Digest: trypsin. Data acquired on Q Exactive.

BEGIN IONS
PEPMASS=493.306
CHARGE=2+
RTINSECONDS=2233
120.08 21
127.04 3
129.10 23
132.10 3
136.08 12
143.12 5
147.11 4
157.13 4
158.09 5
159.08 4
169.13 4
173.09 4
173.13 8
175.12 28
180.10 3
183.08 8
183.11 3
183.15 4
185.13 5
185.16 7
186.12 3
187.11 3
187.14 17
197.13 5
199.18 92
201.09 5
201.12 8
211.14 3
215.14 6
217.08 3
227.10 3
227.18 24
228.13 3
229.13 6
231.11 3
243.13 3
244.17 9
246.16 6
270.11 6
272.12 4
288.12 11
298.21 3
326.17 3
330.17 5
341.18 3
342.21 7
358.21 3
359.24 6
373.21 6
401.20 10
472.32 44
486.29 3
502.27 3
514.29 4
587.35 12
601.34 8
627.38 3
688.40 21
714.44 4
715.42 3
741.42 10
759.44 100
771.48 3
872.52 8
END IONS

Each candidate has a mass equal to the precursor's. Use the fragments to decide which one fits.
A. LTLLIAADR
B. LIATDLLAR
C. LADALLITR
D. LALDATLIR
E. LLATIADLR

LIATDLLAR, option B. The number of matched b and y ions is 4 for A, 11 for B, 3 for C, 5 for D and 7 for E.

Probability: 0.99
Fragment assignments:
mz,ion
157.13,internal IA-CO
158.09,y1-NH3+
173.09,internal AT
175.12,y1+
185.13,internal IA
199.18,a2+
217.08,internal TD
227.18,b2+
229.13,y2-NH3+
246.16,y2+
270.11,internal ATD-H2O
288.12,internal ATD
298.21,b3+
330.17,internal TDL
342.21,y3-NH3+
359.24,y3+
401.20,internal IATD
472.32,y4+
486.29,a5+
514.29,b5+
587.35,y5+
688.40,y6+
741.42,y7-H2O+
759.44,y7+
872.52,y8+